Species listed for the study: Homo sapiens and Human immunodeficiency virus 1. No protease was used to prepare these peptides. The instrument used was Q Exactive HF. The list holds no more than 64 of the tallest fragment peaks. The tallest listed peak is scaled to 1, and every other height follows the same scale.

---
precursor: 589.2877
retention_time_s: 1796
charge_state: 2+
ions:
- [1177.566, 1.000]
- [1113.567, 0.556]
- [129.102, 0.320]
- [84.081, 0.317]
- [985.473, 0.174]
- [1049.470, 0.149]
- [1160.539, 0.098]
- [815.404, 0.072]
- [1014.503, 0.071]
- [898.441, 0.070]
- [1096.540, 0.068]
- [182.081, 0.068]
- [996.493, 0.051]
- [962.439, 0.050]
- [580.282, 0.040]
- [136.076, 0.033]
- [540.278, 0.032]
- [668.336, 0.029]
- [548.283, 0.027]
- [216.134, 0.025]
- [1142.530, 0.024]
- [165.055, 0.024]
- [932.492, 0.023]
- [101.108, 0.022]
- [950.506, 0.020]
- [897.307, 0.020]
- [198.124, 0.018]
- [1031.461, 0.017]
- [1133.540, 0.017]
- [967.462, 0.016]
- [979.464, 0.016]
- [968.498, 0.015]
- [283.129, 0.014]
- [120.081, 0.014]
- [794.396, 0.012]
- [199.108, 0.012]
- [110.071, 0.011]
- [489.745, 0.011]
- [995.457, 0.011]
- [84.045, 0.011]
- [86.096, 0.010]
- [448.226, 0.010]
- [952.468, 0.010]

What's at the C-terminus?
Y, tyrosine.

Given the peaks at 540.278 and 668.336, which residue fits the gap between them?
Subtraction gives 128.058, which matches the residue mass of glutamine (Q) (128.059).

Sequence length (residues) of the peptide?
9 residues in total.

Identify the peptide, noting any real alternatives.
KSM(+15.99)FQRTTY [confident]

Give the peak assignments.
ion	m/z
precursor	1177.57
imm. K-NH3	84.08
y8-CH4SO	985.47
y8	1049.47
y6	815.40
y7-CH4SO	898.44
y1	182.08
b8	996.49
y7	962.44
precursor-H2O(2+)	580.28
imm. Y	136.08
y4	540.28
y5	668.34
b2	216.13
b8-CH4SO	932.49
a1	101.11
b2-H2O	198.12
y8-H2O	1031.46
b8-NH3	979.46
a8	968.50
y2	283.13
imm. F	120.08
b6	794.40
b2-NH3	199.11
b8-H2O(2+)	489.75
imm. Q-NH3	84.05
b7(2+)	448.23

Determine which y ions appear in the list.
y1, y2, y4, y5, y6, y7 and y8.

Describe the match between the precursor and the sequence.
Calculated m/z 589.2871 implies an error of +0.9 ppm.